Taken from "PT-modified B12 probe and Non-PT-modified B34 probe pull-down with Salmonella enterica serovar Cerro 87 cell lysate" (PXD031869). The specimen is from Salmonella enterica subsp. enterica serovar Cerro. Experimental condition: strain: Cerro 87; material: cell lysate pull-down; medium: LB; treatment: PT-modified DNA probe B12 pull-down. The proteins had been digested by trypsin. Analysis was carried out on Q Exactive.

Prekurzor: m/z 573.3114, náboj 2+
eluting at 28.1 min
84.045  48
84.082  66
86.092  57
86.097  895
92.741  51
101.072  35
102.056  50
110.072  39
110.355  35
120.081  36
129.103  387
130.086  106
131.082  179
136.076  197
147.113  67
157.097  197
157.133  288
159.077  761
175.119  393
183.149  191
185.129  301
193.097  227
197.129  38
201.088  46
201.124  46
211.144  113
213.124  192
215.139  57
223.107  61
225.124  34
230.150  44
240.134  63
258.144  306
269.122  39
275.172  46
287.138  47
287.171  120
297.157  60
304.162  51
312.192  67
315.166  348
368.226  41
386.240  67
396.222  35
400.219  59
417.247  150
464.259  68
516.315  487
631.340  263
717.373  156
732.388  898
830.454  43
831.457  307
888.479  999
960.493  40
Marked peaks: 175.119 y1 +R | 304.162 y2 +E | 417.247 y3 +L | 516.315 y4 +V | 631.340 y5 +D | 732.388 y6 +T | 831.457 y7 +V | 888.479 y8 +G | 159.077 b2 +TG | 258.144 b3 +V | 315.166 b4 +G | 287.138 y2-NH3 | 400.219 y3-NH3 | 240.134 b3-H2O | 297.157 b4-H2O | 396.222 b5-H2O | 131.082 a2 | 230.150 a3 | 287.171 a4 | 129.103 internal GV-CO | 157.097 internal GV | 201.124 internal VT | 84.045 imm(E-H2O) | 86.097 imm(L/I) | 102.056 imm(E)
Ranking: {"TGVGVTDVLER": 0.99}
Formula: C48H84N14O18
Calculated monoisotopic mass: 1144.6088 Da
Precursor mass error: -0.5 ppm
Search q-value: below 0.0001
Measured neutral mass: 1144.608 Da
Order not shown by the fragments: T1-G2